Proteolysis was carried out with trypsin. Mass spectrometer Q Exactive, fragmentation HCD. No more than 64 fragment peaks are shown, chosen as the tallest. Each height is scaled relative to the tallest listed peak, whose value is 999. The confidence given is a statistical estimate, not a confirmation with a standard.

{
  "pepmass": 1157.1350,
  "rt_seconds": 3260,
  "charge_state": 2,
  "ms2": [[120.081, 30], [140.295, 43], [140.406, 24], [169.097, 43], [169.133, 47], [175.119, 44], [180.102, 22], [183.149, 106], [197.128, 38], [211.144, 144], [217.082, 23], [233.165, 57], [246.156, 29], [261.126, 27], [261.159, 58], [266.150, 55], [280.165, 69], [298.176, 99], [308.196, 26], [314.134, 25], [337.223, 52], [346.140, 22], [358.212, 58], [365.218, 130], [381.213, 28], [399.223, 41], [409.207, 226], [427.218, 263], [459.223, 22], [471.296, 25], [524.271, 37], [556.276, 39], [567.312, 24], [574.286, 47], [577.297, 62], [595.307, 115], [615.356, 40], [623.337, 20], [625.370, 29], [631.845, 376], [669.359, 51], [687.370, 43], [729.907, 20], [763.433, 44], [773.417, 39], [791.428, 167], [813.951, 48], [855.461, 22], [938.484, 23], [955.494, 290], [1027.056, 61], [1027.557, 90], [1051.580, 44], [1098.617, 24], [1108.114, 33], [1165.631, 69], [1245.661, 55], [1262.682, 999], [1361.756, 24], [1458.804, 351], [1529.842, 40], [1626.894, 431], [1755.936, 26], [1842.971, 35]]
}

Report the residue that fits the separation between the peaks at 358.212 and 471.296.
Delta = 113.084; match: leucine or isoleucine (L/I) (residue mass 113.084).

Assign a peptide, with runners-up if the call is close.
FIPLSEPAPVPPIPNEQQLAR
Certainty: firm

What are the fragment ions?
m/z 1262.682: y(11)
m/z 1626.894: y(15)
m/z 631.845: y(11)++
m/z 1458.804: y(13)
m/z 955.494: y(8)
m/z 427.218: int(PLSE)
m/z 211.144: int(IP)
m/z 365.218: int(PAPV)
m/z 595.307: int(PLSEPA)
m/z 183.149: int(IP-CO)
m/z 298.176: int(PLS)
m/z 1027.557: y(19)++ isotope
m/z 1165.631: y(10)
m/z 280.165: int(PLS-H2O)
m/z 1027.056: y(19)++
m/z 261.159: b(2)
m/z 358.212: b(3)
m/z 233.165: a(2)
m/z 266.150: int(PAP)
m/z 1245.661: y(11)-NH3
m/z 669.359: b(6)-H2O
m/z 813.951: y(15)++
m/z 169.133: int(PV-CO)
m/z 175.119: y(1)
m/z 1051.580: b(10)
m/z 169.097: int(PA)
m/z 687.370: b(6)
m/z 1529.842: y(14)
m/z 615.356: y(5)
m/z 197.128: int(PV)
m/z 524.271: int(PLSEP)
m/z 1842.971: y(17)
m/z 120.081: immonium F
m/z 246.156: y(2)
m/z 308.196: int(PPI)
m/z 1755.936: y(16)
m/z 471.296: b(4)
m/z 314.134: int(SEP)
m/z 1361.756: y(12)
m/z 217.082: int(SE)
m/z 855.461: b(8)
m/z 729.907: y(13)++
m/z 623.337: y(11)-NH3++